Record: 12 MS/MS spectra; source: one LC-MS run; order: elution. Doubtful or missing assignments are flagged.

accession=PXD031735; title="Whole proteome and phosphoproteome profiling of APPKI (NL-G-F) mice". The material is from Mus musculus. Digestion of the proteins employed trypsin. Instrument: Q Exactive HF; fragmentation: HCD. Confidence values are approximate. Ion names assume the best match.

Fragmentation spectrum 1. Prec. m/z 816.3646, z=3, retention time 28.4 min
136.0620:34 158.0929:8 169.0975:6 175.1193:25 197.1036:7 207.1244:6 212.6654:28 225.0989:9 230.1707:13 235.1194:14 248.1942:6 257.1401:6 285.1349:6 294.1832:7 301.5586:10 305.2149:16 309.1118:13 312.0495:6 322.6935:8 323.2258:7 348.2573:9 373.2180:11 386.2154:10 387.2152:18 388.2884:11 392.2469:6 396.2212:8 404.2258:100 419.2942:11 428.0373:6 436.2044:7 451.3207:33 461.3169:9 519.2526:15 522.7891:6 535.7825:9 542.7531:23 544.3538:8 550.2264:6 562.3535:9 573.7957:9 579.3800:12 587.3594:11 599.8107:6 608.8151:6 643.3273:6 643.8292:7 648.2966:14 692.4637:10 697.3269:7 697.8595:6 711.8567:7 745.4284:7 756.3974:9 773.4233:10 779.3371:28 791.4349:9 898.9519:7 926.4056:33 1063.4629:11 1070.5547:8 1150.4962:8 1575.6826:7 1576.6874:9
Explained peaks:
y(1) +R: 175.1193
y(4) +GTA: 404.2258
y(5) +D: 519.2526
y(6) +E: 648.2966
y(7) +M: 779.3371
y(8) +F: 926.4056
y(9) +H: 1063.4629
y(10) +S: 1150.4962
y(14): 1575.6826
b(1) +(tmtpro)-R: 461.3169
b(5)^2+: 436.2044
y(1)-NH3: 158.0929
y(4)-H2O: 386.2154
b(3)-H3PO4: 587.3594
b(3)-H3PO4^2+: 294.1832
b(4)-H3PO4^2+: 322.6935
b(5)-H3PO4: 773.4233
b(5)-H3PO4^2+: 387.2152
b(8)-H3PO4: 1070.5547
b(8)-H3PO4^2+: 535.7825
b(9)-H3PO4^2+: 599.8107
b(10)-H3PO4^2+: 643.3273
b(11)-H3PO4^2+: 711.8567
int PA: 169.0975
int SH-CO: 197.1036
int SH: 225.0989
int HF-CO: 257.1401
int HF: 285.1349
intact tag: 305.2149
b(10)-H3PO4^2+ isotope: 643.8292
y(14) isotope: 1576.6874
Interpretation: (tmtpro)-RGS(ph)GEPAEQSHFMEDGTAR picked at isotope +1 (near certain, 99%)
Species: Mus musculus

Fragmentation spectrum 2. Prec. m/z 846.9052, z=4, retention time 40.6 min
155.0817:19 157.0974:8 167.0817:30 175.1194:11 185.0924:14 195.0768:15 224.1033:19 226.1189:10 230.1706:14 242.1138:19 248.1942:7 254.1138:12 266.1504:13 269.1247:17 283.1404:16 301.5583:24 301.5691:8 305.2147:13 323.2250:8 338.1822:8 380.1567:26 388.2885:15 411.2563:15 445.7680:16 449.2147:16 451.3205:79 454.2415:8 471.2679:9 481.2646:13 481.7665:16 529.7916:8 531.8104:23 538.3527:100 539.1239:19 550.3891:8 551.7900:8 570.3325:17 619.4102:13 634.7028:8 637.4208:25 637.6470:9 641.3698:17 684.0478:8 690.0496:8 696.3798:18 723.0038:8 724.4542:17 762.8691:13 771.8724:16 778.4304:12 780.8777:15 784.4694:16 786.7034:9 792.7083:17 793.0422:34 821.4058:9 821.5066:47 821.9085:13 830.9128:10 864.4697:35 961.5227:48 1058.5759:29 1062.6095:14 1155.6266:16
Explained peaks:
y(1) +K(tmtpro): 451.3205
y(2) +S: 538.3527
y(3) +V: 637.4208
y(4) +S: 724.4542
y(5) +P: 821.5066
y(5)^2+: 411.2563
y(8) +PGS: 1062.6095
y(8)^2+: 531.8104
b(3) +(tmtpro)-GAH: 570.3325
b(4) +A: 641.3698
b(5) +H: 778.4304
y(3)-H2O: 619.4102
y(6)-H2O^2+: 445.7680
b(9)-H3PO4^2+: 551.7900
int PGS-H2O: 224.1033
int PGS: 242.1138
int PGQ: 283.1404
intact tag: 305.2147
Interpretation: (tmtpro)-GAHAHS(ph)GPTSAGSSSVPS(ph)PGQPGSPSVSK(tmtpro) picked at isotope +1 (long shot, 20%) / (tmtpro)-GAHAHSGPT(ph)SAGSSSVPS(ph)PGQPGSPSVSK(tmtpro) picked at isotope +1 (long shot, 10%) / (tmtpro)-GAHAHS(ph)GPTSAGSSS(ph)VPSPGQPGSPSVSK(tmtpro) picked at isotope +1 (long shot, 10%) / (tmtpro)-GAHAHS(ph)GPTSAGS(ph)SSVPSPGQPGSPSVSK(tmtpro) picked at isotope +1 (long shot, 10%)
The peaks do not settle the modification site.

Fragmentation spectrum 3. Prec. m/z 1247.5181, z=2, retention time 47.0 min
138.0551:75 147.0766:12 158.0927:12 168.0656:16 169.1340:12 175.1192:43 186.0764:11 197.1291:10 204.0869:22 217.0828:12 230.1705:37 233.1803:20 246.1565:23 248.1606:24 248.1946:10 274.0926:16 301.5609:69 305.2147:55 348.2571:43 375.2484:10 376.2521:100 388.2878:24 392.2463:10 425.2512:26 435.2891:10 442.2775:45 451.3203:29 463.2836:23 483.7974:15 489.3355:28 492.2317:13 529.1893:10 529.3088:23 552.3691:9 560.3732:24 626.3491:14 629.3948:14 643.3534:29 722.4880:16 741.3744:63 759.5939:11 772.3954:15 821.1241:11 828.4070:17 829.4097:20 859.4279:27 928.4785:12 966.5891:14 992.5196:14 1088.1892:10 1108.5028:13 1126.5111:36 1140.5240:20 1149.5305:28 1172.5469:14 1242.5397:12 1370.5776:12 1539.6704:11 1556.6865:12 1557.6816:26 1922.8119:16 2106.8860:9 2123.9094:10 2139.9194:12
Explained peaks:
y(1) +R: 175.1192
y(2) +A: 246.1565
y(4) +PV: 442.2775
y(5) +S: 529.3088
y(6) +N: 643.3534
y(7) +E: 772.3954
y(8) +S: 859.4279
b(1) +(tmtpro)-A: 376.2521
b(2) +S: 463.2836
b(3) +Y: 626.3491
b(4) +D: 741.3744
b(5) +S: 828.4070
y(1)-NH3: 158.0927
y(4)-NH3: 425.2512
a(1): 348.2571
a(2): 435.2891
intact tag: 305.2147
b(5) isotope: 829.4097
Interpretation: (tmtpro)-ASYDSVEDS(ph)S(ph)ESENSPVAR picked at isotope +1 (likely, 75%) / (tmtpro)-ASYDS(ph)VEDS(ph)SESENSPVAR picked at isotope +1 (long shot, 5%)
The peaks do not settle the modification site.

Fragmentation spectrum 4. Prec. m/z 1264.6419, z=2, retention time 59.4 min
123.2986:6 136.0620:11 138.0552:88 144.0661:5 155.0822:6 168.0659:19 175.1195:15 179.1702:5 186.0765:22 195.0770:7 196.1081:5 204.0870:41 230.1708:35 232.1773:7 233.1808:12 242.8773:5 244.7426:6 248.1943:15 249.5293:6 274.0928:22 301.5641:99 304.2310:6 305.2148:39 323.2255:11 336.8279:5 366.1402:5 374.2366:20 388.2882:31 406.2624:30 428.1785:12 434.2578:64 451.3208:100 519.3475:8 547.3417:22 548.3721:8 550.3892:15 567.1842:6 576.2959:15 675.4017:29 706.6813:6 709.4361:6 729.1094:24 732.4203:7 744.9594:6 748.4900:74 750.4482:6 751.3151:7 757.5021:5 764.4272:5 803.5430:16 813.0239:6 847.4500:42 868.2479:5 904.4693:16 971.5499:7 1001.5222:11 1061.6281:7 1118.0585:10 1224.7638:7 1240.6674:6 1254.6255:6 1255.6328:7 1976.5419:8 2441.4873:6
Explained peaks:
y(1) +K(tmtpro): 451.3208
y(2) +V: 550.3892
y(4) +PT: 748.4900
y(8): 1255.6328
b(1) +(tmtpro)-E: 434.2578
b(2) +L: 547.3417
b(3) +Q: 675.4017
b(4) +G: 732.4203
b(5) +D: 847.4500
b(6) +G: 904.4693
b(7) +P: 1001.5222
b(10)-H2O: 1254.6255
a(1): 406.2624
a(2): 519.3475
int NDPT: 428.1785
intact tag: 305.2148
Interpretation: (tmtpro)-ELQGDGPPSSPT(ph)NDPTVK(tmtpro) picked at isotope +1 (toss-up, 60%) / (tmtpro)-ELQGDGPPSS(ph)PTNDPTVK(tmtpro) picked at isotope +1 (long shot, 25%) / (tmtpro)-ELQGDGPPS(ph)SPTNDPTVK(tmtpro) picked at isotope +1 (long shot, 10%)
The peaks do not settle the modification site.
Species: Mus musculus

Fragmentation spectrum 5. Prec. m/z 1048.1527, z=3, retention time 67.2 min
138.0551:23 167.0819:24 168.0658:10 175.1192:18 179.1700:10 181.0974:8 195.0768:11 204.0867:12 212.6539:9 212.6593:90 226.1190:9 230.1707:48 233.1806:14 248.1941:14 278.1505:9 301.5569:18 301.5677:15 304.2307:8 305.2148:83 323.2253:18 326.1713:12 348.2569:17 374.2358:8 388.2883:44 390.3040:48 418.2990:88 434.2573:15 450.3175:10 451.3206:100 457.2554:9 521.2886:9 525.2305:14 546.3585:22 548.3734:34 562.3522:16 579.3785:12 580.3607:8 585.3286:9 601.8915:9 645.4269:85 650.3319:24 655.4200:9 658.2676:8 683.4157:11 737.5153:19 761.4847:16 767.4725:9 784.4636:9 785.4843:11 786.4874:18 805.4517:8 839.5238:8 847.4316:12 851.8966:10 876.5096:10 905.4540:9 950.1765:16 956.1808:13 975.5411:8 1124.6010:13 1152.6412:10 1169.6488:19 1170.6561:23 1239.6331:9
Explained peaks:
y(1) +K(tmtpro): 451.3206
y(2) +Q: 579.3785
b(1) +(tmtpro)-L: 418.2990
b(2) +Q: 546.3585
b(3) +H: 683.4157
b(4) +T: 784.4636
b(8): 1124.6010
b(9) +D: 1239.6331
y(2)-NH3: 562.3522
y(4)-H3PO4: 761.4847
y(5)-H3PO4: 876.5096
b(14)-H3PO4^2+: 847.4316
a(1): 390.3040
a(3): 655.4200
int GPA: 226.1190
intact tag: 305.2148
Interpretation: (tmtpro)-LQHTGPADDGATRS(ph)PS(ph)IDS(ph)IQK(tmtpro) (likely, 65%) / (tmtpro)-LQHTGPADDGAT(ph)RSPS(ph)IDS(ph)IQK(tmtpro) (long shot, 15%) / (tmtpro)-LQHTGPADDGAT(ph)RS(ph)PSIDS(ph)IQK(tmtpro) (long shot, 5%)
The peaks do not settle the modification site.
Species: Mus musculus

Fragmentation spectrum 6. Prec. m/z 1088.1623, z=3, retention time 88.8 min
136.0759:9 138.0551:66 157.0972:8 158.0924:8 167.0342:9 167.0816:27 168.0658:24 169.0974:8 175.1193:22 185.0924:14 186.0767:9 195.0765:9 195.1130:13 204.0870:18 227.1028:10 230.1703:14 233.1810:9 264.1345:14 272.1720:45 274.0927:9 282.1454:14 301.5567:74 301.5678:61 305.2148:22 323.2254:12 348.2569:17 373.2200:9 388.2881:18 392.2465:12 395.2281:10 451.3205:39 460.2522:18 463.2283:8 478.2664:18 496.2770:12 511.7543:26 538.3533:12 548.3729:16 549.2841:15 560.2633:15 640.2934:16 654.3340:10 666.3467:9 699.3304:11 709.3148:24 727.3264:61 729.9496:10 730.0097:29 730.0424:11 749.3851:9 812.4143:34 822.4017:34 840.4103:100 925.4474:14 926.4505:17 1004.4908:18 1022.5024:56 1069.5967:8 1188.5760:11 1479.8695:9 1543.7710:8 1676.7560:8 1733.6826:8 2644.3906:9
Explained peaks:
y(1) +R: 175.1193
y(2) +P: 272.1720
y(3) +T: 373.2200
y(4) +S: 460.2522
y(6) +GH: 654.3340
y(9) +PSS: 925.4474
y(9)^2+: 463.2283
y(10) +P: 1022.5024
y(10)^2+: 511.7543
b(1) +(tmtpro)-S: 392.2465
y(1)-NH3: 158.0924
y(10)-H2O: 1004.4908
y(12)-H3PO4: 1188.5760
intact tag: 305.2148
y(9) isotope: 926.4505
Interpretation: (tmtpro)-SSC(cam)SLPPSLTTSTLAS(ph)PS(ph)PPSSGHSTPR picked at isotope +2 (likely, 70%) / (tmtpro)-SSC(cam)SLPPS(ph)LTTSTLASPS(ph)PPSSGHSTPR picked at isotope +2 (long shot, 5%)
The peaks do not settle the modification site.

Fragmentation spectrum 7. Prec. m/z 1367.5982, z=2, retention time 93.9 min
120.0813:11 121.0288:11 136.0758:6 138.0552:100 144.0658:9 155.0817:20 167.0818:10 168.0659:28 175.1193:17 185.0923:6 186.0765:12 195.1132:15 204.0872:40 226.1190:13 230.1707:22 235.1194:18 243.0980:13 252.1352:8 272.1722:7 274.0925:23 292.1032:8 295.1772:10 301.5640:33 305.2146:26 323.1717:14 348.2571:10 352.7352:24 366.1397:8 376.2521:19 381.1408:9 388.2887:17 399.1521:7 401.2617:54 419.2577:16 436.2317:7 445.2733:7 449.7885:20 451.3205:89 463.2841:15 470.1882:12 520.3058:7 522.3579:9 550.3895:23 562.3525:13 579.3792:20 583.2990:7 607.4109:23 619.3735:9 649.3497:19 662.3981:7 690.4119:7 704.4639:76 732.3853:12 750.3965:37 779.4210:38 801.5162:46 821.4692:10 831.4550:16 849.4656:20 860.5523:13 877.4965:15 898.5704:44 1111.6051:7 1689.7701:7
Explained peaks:
y(1) +R: 175.1193
y(3) +NF: 436.2317
y(4) +F: 583.2990
y(6) +PV: 779.4210
b(1) +(tmtpro)-N: 419.2577
b(2) +T: 520.3058
b(3) +E: 649.3497
b(4) +T: 750.3965
b(5) +V: 849.4656
b(4)-H2O: 732.3853
b(5)-H2O: 831.4550
a(5): 821.4692
Imm-F: 120.0813
intact tag: 305.2146
Interpretation: (tmtpro)-NTETVPS(ph)QNNSGSSS(ph)PVFNFR picked at isotope +1 (toss-up, 45%) / (tmtpro)-NTETVPSQNNS(ph)GSSS(ph)PVFNFR picked at isotope +1 (long shot, 15%) / (tmtpro)-NTETVPSQNNSGS(ph)SS(ph)PVFNFR picked at isotope +1 (long shot, 10%) / (tmtpro)-NTETVPSQNNSGSS(ph)S(ph)PVFNFR picked at isotope +1 (long shot, 10%)
The peaks do not settle the modification site.

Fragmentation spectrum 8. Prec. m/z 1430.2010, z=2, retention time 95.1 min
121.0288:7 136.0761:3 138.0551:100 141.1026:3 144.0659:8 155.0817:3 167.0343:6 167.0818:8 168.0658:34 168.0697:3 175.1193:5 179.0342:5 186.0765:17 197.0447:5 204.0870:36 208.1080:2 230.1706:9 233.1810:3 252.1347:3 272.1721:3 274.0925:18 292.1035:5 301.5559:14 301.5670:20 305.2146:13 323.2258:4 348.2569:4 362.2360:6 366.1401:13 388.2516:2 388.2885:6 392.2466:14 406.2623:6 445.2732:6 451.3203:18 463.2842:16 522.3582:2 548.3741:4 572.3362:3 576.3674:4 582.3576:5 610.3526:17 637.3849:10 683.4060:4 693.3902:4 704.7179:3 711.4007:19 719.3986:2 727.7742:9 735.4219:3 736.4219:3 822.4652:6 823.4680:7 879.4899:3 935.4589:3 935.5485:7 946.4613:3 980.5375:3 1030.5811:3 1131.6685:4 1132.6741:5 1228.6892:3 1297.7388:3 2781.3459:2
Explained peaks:
y(1) +K(tmtpro): 451.3203
y(3) +GE: 637.3849
y(5) +GQ: 822.4652
y(6) +L: 935.5485
y(8) +PV: 1131.6685
b(1) +(tmtpro)-S: 392.2466
b(2) +A: 463.2842
b(3) +F: 610.3526
b(4) +T: 711.4007
b(6) +PA: 879.4899
b(7) +T: 980.5375
y(10)-H3PO4: 1297.7388
b(2)-H2O: 445.2732
b(4)-H2O: 693.3902
a(3): 582.3576
a(4): 683.4060
intact tag: 305.2146
y(5) isotope: 823.4680
y(8) isotope: 1132.6741
Interpretation: (tmtpro)-SAFTPATATGSS(ph)PS(ph)PVLGQGEK(tmtpro) picked at isotope +1 (toss-up, 50%) / (tmtpro)-SAFTPATAT(ph)GSSPS(ph)PVLGQGEK(tmtpro) picked at isotope +1 (long shot, 20%) / (tmtpro)-SAFTPATATGS(ph)SPS(ph)PVLGQGEK(tmtpro) picked at isotope +1 (long shot, 15%) / (tmtpro)-SAFTPATAT(ph)GSS(ph)PSPVLGQGEK(tmtpro) picked at isotope +1 (long shot, 5%)
The peaks do not settle the modification site.
Species: Mus musculus

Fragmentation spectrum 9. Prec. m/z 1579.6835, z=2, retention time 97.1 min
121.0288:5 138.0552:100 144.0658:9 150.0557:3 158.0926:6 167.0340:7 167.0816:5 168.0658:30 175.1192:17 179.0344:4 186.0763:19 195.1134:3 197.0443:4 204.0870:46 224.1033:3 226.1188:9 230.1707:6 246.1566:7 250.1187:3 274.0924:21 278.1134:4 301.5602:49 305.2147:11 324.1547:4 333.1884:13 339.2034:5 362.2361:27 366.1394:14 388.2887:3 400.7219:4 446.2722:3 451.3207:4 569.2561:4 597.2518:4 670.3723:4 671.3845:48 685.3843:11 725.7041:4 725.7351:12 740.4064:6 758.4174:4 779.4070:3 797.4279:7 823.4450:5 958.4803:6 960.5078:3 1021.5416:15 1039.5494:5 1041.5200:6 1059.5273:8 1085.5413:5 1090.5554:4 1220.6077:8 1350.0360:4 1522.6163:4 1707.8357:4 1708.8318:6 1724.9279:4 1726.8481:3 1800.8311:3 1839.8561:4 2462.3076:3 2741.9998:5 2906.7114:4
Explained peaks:
y(1) +R: 175.1192
y(2) +A: 246.1566
y(3) +S: 333.1884
y(4) +L: 446.2722
y(6) +PQ: 671.3845
y(23)^2+: 1350.0360
b(1) +(tmtpro)-G: 362.2361
b(4) +PPE: 685.3843
b(7) +GSE: 958.4803
b(8) +T: 1059.5273
y(1)-NH3: 158.0926
y(7)-H3PO4: 740.4064
y(10)-H3PO4: 1085.5413
b(8)-H2O: 1041.5200
int PPE: 324.1547
int PQL: 339.2034
int PPEGSE: 597.2518
intact tag: 305.2147
Interpretation: (tmtpro)-GPPEGSETMPYIDES(ph)PTM(ox)S(ph)PQLSAR picked at isotope +1 (toss-up, 60%) / (tmtpro)-GPPEGSETMPYIDES(ph)PT(ph)M(ox)SPQLSAR picked at isotope +1 (long shot, 15%) / (tmtpro)-GPPEGSETMPY(ph)IDESPTM(ox)S(ph)PQLSAR picked at isotope +1 (long shot, 5%) / (tmtpro)-GPPEGSETMPY(ph)IDES(ph)PTM(ox)SPQLSAR picked at isotope +1 (long shot, 5%)
The peaks do not settle the modification site.
Species: Mus musculus

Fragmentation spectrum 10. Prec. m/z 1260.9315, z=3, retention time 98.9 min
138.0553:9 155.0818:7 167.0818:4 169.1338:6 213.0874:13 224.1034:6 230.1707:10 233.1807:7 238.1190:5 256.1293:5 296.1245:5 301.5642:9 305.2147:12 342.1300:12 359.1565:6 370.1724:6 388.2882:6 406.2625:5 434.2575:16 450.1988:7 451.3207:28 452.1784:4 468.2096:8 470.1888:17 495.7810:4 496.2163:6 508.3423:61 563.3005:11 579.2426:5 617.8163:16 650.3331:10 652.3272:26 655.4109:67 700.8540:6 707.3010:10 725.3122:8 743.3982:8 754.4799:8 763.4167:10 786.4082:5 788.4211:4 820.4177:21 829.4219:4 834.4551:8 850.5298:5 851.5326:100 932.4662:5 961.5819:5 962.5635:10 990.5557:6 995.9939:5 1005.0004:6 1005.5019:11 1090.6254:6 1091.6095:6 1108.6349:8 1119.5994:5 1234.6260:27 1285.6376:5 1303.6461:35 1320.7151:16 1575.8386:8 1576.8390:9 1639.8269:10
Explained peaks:
y(1) +K(tmtpro): 451.3207
y(2) +G: 508.3423
y(3) +F: 655.4109
y(4) +V: 754.4799
y(5) +P: 851.5326
y(7) +EQ: 1108.6349
y(9) +PD: 1320.7151
y(12) +PGT: 1575.8386
y(12)^2+: 788.4211
b(1) +(tmtpro)-E: 434.2575
b(2) +E: 563.3005
b(3) +S: 650.3331
b(4) +L: 763.4167
b(5) +A: 834.4551
b(6) +R: 990.5557
b(6)^2+: 495.7810
b(7) +E: 1119.5994
b(8) +D: 1234.6260
b(8)^2+: 617.8163
y(6)-NH3: 962.5635
y(7)-H2O: 1090.6254
y(7)-NH3: 1091.6095
b(9)-H3PO4: 1303.6461
b(9)-H3PO4^2+: 652.3272
b(10)-H3PO4^2+: 700.8540
b(13)-H3PO4^2+: 829.4219
a(1): 406.2625
int PG: 155.0818
int PD: 213.0874
int PGT-H2O: 238.1190
int PGT: 256.1293
int PDE: 342.1300
int PGTPD: 468.2096
int PDEQ: 470.1888
intact tag: 305.2147
y(12) isotope: 1576.8390
Interpretation: (tmtpro)-EESLAREDS(ph)PLGSPGS(ph)QPGTPDEQPVFGK(tmtpro) picked at isotope +1 (likely, 65%) / (tmtpro)-EESLAREDS(ph)PLGS(ph)PGSQPGTPDEQPVFGK(tmtpro) picked at isotope +1 (long shot, 25%)
The peaks do not settle the modification site.
Species: Mus musculus

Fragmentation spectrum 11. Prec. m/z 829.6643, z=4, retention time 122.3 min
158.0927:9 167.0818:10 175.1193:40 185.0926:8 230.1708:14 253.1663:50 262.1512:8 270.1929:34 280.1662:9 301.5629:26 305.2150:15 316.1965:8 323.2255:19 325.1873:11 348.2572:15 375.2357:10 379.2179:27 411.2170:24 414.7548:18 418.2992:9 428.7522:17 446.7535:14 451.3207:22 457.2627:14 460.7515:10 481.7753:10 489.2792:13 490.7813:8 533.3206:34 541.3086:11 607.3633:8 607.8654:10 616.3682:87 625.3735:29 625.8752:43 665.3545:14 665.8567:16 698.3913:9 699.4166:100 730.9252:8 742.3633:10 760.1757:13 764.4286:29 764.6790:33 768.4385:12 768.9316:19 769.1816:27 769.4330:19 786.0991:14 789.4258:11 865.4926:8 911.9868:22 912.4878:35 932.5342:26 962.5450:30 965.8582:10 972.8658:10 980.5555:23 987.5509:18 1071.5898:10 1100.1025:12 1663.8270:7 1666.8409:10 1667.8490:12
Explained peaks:
y(1) +R: 175.1193
y(2) +S: 262.1512
y(3) +L: 375.2357
y(4) +N: 489.2792
y(6) +PI: 699.4166
y(11)^2+: 665.3545
y(1)-NH3: 158.0927
y(7)-H3PO4: 768.4385
y(8)-H3PO4: 865.4926
y(9)-H3PO4: 962.5450
y(9)-H3PO4^2+: 481.7753
y(11)-H3PO4^2+: 616.3682
b(5)-H3PO4^2+: 411.2170
b(6)-H3PO4^2+: 460.7515
int PIN: 325.1873
intact tag: 305.2150
y(11)^2+ isotope: 665.8567
Interpretation: (tmtpro)-M(ox)SRGS(ph)VGPAPSLSELDLRPPS(ph)PINLSR picked at isotope +2 (toss-up, 50%) / (tmtpro)-M(ox)S(ph)RGSVGPAPSLSELDLRPPS(ph)PINLSR picked at isotope +2 (long shot, 35%)
The peaks do not settle the modification site.
Species: Mus musculus

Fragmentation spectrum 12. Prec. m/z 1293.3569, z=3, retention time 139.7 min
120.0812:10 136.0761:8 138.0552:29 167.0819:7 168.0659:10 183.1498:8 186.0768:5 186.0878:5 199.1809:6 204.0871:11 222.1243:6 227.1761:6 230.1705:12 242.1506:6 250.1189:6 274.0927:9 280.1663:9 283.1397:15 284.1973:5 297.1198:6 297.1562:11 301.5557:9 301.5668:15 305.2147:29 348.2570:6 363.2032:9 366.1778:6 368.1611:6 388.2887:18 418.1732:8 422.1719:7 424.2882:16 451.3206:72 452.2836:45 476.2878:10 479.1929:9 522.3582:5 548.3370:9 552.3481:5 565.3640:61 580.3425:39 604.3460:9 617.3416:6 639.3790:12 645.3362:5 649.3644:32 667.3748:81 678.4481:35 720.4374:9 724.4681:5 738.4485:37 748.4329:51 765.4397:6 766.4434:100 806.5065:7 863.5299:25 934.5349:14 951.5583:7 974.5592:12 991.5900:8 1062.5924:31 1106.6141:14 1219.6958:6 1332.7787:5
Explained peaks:
y(1) +K(tmtpro): 451.3206
y(2) +N: 565.3640
y(3) +L: 678.4481
y(4) +Q: 806.5065
y(5) +G: 863.5299
y(6) +Q: 991.5900
y(7) +D: 1106.6141
y(8) +L: 1219.6958
y(9) +L: 1332.7787
b(1) +(tmtpro)-F: 452.2836
b(2) +Q: 580.3425
b(3) +S: 667.3748
b(4) +V: 766.4434
b(6) +PA: 934.5349
b(7) +Q: 1062.5924
y(2)-NH3: 548.3370
y(6)-NH3: 974.5592
b(3)-H2O: 649.3644
b(4)-H2O: 748.4329
a(1): 424.2882
a(2): 552.3481
a(3): 639.3790
a(4): 738.4485
int GQ: 186.0878
int LL-CO: 199.1809
int LL: 227.1761
int LQ: 242.1506
int QPG: 283.1397
int GIL: 284.1973
int PAQ: 297.1562
int YFG: 368.1611
int TS(ph)PL: 479.1929
Imm-F: 120.0812
Imm-Y: 136.0761
intact tag: 305.2147
Interpretation: (tmtpro)-FQSVPAQPGQTS(ph)PLLQYFGILLDQGQLNK(tmtpro) picked at isotope +2 (likely, 70%) / (tmtpro)-FQSVPAQPGQT(ph)SPLLQYFGILLDQGQLNK(tmtpro) picked at isotope +2 (long shot, 15%) / (tmtpro)-FQSVPAQPGQT(ph)SPLLQ(deam)YFGILLDQGQLNK(tmtpro) picked at isotope +1 (long shot, 5%) / (tmtpro)-FQSVPAQPGQ(deam)T(ph)SPLLQYFGILLDQGQLNK(tmtpro) picked at isotope +1 (long shot, 5%)